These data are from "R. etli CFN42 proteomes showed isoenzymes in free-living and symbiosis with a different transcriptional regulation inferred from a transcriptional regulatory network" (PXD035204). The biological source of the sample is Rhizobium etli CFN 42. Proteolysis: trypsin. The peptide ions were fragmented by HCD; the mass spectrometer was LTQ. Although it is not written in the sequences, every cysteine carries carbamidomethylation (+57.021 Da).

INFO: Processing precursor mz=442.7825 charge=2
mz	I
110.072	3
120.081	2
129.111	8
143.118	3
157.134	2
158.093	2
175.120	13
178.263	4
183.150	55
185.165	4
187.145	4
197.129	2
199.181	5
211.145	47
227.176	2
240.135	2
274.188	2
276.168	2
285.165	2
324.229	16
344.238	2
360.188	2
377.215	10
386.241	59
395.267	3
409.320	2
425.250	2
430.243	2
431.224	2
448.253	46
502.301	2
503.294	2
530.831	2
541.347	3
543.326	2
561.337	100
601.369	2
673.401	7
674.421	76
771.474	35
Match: LPLLATTR 99%
Modifications: none; Error: +1.5 ppm; Intensity explained: 89%; Source protein: Glycine--tRNA ligase beta subunit (glyS, Q2KBT5); Position in protein: 524-531; Taxon: Rhizobium etli; Residues the ladder does not order: none
Matched peaks: 175.120 [y1], 276.168 [y2], 377.215 [y3], 448.253 [y4], 561.337 [y5], 674.421 [y6], 771.474 [y7], 386.241 [y7++], 211.145 [b2], 324.229 [b3], 158.093 [y1-NH3], 360.188 [y3-NH3], 430.243 [y4-H2O], 431.224 [y4-NH3], 543.326 [y5-H2O], 183.150 [a2], 199.181 [int LL-CO], 227.176 [int LL], 395.267 [int PLLA]